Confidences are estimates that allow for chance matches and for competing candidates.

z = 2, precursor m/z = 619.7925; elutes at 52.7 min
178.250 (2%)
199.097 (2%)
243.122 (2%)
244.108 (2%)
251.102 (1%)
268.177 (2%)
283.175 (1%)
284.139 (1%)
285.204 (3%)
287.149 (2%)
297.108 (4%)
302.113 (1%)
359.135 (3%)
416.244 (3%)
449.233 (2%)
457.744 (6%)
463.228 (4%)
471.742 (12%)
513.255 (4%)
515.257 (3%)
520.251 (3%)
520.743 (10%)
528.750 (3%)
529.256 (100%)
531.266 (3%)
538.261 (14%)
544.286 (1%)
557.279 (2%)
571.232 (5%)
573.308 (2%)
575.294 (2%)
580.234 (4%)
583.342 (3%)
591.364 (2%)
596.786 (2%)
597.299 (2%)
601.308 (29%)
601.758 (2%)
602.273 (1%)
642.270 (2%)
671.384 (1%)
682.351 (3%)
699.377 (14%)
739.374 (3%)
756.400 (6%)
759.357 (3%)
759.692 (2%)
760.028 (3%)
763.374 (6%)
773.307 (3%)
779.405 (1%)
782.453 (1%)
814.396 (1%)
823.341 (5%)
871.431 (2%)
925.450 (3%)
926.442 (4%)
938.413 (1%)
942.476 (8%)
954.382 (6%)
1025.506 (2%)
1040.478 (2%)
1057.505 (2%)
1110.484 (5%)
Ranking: {"KRMPWGWDY": 0.99}
PTMs: none
Elemental formula: C59H79N15O13S
Calculated mass: 1237.5702 Da
Precursor mass error: +0.2 ppm
Bonds covered: 7 of 8
Residues the ladder does not order: P4-W5
Assigned peaks:
ion	m/z
int. WG	244.108
b2-NH3	268.177
int. PW	284.139
b2	285.204
y2	297.108
int. WD	302.113
int. GWD	359.135
b3	416.244
b7-NH3^2	463.228
b7^2	471.742
b8-H2O^2	520.251
b8-NH3^2	520.743
b8^2	529.256
int. PWGWD	642.270
a5	671.384
b5-NH3	682.351
b5	699.377
b6-NH3	739.374
b6	756.400
y6	823.341
b7-NH3	925.450
b7	942.476
y7	954.382
b8-NH3	1040.478
b8	1057.505
y8	1110.484

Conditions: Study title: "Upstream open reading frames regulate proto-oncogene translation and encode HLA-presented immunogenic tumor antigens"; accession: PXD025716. The sample analysed here came from Homo sapiens. Experimental condition: material: CD34-enriched hematopoietic progenitor cells from mobilized blood; clinical group: benign (no hematological malignancy); extract: HLA class I peptides (W6/32 immunoaffinity); method: nano-LC-MS/MS, Orbitrap Fusion Lumos, CID, positive. No digest: the peptides were measured without adding a protease. The spectra were recorded with CID fragmentation.